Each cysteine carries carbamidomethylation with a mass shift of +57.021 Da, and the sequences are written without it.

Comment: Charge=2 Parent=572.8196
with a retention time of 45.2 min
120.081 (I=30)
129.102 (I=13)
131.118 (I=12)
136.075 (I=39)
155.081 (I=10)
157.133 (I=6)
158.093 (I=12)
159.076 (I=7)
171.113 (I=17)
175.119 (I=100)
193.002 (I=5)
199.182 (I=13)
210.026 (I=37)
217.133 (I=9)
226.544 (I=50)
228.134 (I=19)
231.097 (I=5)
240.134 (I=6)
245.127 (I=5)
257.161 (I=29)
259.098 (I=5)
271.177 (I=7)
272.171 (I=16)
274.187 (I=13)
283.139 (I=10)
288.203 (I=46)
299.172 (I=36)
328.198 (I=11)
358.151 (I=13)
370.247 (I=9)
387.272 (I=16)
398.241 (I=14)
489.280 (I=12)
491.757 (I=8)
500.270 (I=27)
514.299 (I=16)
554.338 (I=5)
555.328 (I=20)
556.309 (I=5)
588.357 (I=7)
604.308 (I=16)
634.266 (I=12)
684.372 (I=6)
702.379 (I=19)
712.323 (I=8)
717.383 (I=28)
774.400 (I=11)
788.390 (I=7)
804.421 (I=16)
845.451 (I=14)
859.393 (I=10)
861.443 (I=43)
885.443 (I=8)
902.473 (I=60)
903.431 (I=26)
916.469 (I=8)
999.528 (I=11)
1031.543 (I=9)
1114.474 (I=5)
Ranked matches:
1. LGIGTDVAGSVR (confidence 99%)
Monoisotopic mass: 1143.6248 Da; Precursor error: -0.1 ppm; Intensity explained: 26%; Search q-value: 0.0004; Observed mass: 1143.625 Da
Peaks accounted for: 175.12: y1, 861.44: y9, 257.16: y2-17, 228.13: int GIG, 171.11: b2, 804.42: y8, 274.19: y2, 158.09: y1-17, 489.28: y5, 1031.54: y11
Likely co-fragmented peptide: FPGQLNSDLR (2+), giving 245.13: b2, 288.20: y2, 604.31: y5, 845.45: y7, 859.39: b8, 902.47: y8, 999.53: y9

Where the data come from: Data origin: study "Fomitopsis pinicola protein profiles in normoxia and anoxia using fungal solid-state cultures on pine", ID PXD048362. Material from Fomitopsis pinicola was analysed. Proteins were digested with trypsin. The mass spectrometer was Orbitrap Exploris 480.